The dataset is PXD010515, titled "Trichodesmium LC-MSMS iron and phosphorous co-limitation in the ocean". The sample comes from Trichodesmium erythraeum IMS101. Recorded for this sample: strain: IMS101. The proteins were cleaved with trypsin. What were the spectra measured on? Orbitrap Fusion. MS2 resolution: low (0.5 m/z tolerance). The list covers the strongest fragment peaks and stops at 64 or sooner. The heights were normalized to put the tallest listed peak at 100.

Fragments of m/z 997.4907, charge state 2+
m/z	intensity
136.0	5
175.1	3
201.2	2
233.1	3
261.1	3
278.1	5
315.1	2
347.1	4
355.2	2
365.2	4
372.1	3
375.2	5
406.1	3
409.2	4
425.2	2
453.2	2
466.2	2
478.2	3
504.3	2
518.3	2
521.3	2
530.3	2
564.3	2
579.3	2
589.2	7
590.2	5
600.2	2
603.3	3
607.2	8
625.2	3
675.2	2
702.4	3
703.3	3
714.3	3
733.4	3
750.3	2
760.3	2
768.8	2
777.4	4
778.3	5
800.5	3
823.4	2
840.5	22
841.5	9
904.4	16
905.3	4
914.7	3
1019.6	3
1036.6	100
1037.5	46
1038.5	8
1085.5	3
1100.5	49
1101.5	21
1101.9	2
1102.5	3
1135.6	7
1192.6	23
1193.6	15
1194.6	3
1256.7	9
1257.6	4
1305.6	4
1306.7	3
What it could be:
1. EMYNSLGVPVPGM[+15.9949]VESIR | 0.99
Elemental formula: C86H140N22O28S2 | Calculated monoisotopic mass: 1992.9649 Da | Precursor mass error: +1.0 ppm | Matched intensity: 32% | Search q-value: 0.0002 | Order taken from the database: E1-M2, Y3-S5, G7-V8, P9-V10, P11-G12, S16-I17
Peaks accounted for: 136.0 is imm Y, 175.1 is y1, 233.1 is a2, 261.1 is b2, 375.2 is y3, 406.1 is b3-H2O, 504.3 is y4, 521.3 is b4-NH3, 603.3 is y5, 607.2 is b5-H2O, 625.2 is b5, 733.4 is y6-NH3, 750.3 is y6, 777.4 is b7-H2O, 778.3 is b7-NH3, 904.4 is y8, 905.3 is y8 isotope, 1100.5 is y10, 1101.5 is y10 isotope, 1256.7 is y12, 1257.6 is y12 isotope